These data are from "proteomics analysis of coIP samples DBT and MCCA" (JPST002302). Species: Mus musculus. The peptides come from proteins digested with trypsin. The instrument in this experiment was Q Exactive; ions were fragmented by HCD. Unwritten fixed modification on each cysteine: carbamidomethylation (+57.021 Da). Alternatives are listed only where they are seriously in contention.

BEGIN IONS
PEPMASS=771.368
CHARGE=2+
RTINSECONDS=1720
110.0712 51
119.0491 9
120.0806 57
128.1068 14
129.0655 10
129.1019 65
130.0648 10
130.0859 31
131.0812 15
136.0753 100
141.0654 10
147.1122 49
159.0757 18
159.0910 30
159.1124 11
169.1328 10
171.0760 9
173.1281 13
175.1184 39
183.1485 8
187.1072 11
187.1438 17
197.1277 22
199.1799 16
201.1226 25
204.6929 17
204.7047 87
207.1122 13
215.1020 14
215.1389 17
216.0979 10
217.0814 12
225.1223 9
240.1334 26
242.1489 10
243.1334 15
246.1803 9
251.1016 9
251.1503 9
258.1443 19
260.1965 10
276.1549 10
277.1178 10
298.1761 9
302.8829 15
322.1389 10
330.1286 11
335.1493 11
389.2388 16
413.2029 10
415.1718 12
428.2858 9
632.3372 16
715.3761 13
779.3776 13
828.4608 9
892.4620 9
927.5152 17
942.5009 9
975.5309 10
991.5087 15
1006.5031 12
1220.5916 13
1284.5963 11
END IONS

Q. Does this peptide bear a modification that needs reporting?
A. Yes, the peptide has oxidation on M8.

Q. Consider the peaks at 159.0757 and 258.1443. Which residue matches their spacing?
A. The residue matching the gap of 99.0686 is valine (V), residue mass 99.0684.

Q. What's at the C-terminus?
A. The residue is lysine (K).

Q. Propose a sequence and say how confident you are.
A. GTVDYNIM[Oxidation]GWLEK (almost certain)

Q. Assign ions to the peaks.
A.
mz,ion
147.1122,y(1)
276.1549,y(2)
389.2388,y(3)
632.3372,y(5)
779.3776,y(6)
892.4620,y(7)
1006.5031,y(8)
1284.5963,y(10)
159.0757,b(2)
258.1443,b(3)
129.1019,y(1)-H2O
130.0859,y(1)-NH3
715.3761,y(6)-CH4SO
828.4608,y(7)-CH4SO
942.5009,y(8)-CH4SO
1220.5916,y(10)-CH4SO
141.0654,b(2)-H2O
240.1334,b(3)-H2O
131.0812,a(2)
136.0753,Imm-Y
159.0910,Imm-W

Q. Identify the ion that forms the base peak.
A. The annotation at m/z 136.0753 is Imm-Y, which stands for the immonium ion of tyrosine.

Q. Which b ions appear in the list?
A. b2 and b3.

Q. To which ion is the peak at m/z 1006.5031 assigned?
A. Identity of m/z 1006.5031: y(8) - the last 8 residues (NIMGWLEK), charge 1+.

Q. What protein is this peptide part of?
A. Myosin-6 (Myh6, Q02566), residues 585 to 597.